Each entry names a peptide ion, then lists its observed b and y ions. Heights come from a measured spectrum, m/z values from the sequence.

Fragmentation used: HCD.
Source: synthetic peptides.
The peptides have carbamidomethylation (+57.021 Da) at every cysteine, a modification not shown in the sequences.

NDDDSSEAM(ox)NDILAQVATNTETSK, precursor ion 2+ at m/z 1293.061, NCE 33
- m/z 147.11 I 10 id y1
- m/z 230.08 I 20 id b2
- m/z 335.19 I 27 id y3
- m/z 464.24 I 15 id y4
- m/z 565.28 I 33 id y5
- m/z 679.33 I 36 id y6
- m/z 780.37 I 73 id y7
- m/z 834.27 I 10 id b8
- m/z 851.41 I 100 id y8
- m/z 950.48 I 59 id y9
- m/z 1078.54 I 44 id y10
- m/z 1149.57 I 68 id y11
- m/z 1262.66 I 68 id y12
- m/z 1375.74 I 13 id y13

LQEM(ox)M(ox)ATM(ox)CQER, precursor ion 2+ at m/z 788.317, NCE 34
- m/z 175.12 I 57 id y1
- m/z 242.15 I 100 id b2
- m/z 304.16 I 21 id y2
- m/z 371.19 I 36 id b3
- m/z 432.22 I 30 id y3
- m/z 667.75 I 15 id y10++
- m/z 739.29 I 16 id y5

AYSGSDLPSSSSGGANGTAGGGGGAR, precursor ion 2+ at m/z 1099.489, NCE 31
- m/z 175.12 I 5 id y1
- m/z 235.11 I 2 id b2
- m/z 246.16 I 2 id y2
- m/z 322.14 I 3 id b3
- m/z 360.20 I 3 id y4
- m/z 417.22 I 4 id y5
- m/z 466.19 I 2 id b5
- m/z 474.24 I 2 id y6
- m/z 581.22 I 13 id b6
- m/z 602.30 I 8 id y8
- m/z 660.80 I 3 id y17++
- m/z 694.30 I 11 id b7
- m/z 703.35 I 1 id y9
- m/z 752.84 I 21 id y19++
- m/z 760.37 I 11 id y10
- m/z 791.36 I 2 id b8
- m/z 809.38 I 4 id y20++
- m/z 874.41 I 17 id y11
- m/z 878.39 I 1 id b9
- m/z 945.45 I 2 id y12
- m/z 965.42 I 2 id b10
- m/z 982.44 I 1 id y24++
- m/z 1002.47 I 5 id y13
- m/z 1059.49 I 16 id y14
- m/z 1139.49 I 1 id b12
- m/z 1146.52 I 15 id y15
- m/z 1233.56 I 18 id y16
- m/z 1320.59 I 7 id y17
- m/z 1324.57 I 1 id b15
- m/z 1407.62 I 7 id y18
- m/z 1504.67 I 100 id y19
- m/z 1617.76 I 3 id y20
- m/z 1732.78 I 1 id y21
- m/z 1952.82 I 1 id b24

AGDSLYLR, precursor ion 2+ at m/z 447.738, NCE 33
- m/z 129.07 I 8 id b2
- m/z 175.12 I 100 id y1
- m/z 244.09 I 1 id b3
- m/z 288.20 I 36 id y2
- m/z 331.12 I 8 id b4
- m/z 451.27 I 24 id y3
- m/z 564.35 I 30 id y4
- m/z 766.41 I 1 id y6

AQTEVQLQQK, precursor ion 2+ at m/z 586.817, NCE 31
- m/z 147.11 I 49 id y1
- m/z 200.10 I 100 id b2
- m/z 275.17 I 16 id y2
- m/z 301.15 I 13 id b3
- m/z 403.23 I 25 id y3
- m/z 487.27 I 1 id y8++
- m/z 516.31 I 33 id y4
- m/z 529.26 I 8 id b5
- m/z 551.30 I 3 id y9++
- m/z 644.37 I 26 id y5
- m/z 657.32 I 1 id b6
- m/z 743.44 I 40 id y6
- m/z 872.48 I 22 id y7
- m/z 973.53 I 79 id y8

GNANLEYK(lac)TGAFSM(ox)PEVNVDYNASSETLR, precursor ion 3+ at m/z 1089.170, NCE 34
- m/z 175.12 I 34 id y1
- m/z 243.11 I 100 id b3
- m/z 357.15 I 34 id b4
- m/z 1191.56 I 12 id b11
- m/z 1338.63 I 12 id b12